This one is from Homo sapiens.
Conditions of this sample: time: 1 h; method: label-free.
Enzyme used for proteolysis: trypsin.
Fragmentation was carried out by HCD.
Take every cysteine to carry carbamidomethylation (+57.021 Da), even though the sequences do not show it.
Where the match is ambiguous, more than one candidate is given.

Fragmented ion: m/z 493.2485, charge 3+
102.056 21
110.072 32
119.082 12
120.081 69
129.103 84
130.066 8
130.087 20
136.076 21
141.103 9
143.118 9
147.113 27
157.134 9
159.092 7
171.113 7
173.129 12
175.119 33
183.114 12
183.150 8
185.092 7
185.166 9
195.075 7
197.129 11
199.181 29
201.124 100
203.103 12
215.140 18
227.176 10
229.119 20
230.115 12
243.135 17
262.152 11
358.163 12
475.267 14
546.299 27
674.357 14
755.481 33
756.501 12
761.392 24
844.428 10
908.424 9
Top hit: DIELVM(+15.99)SQANVSR (0.99)
Chemical formula: C60H104N18O23S
Mass error: -0.4 ppm
Matched intensity: 36%
Bond coverage: 9 of 12
From protein: Nascent polypeptide-associated complex subunit alpha (NACA, Q13765)
Position in protein: 180-192
Species: Homo sapiens
Order not shown by the fragments: D1-I2, L4-V5, N10-V11
Interpreted peaks: 201.12: a2+; 175.12: y1+; 546.30: y5+; 761.39: y7+; 102.06: Imm-E; 229.12: b2+; 674.36: y6+; 475.27: y4+; 358.16: b3+; 262.15: y2+; 844.43: y8-CH4SO+; 908.42: y8+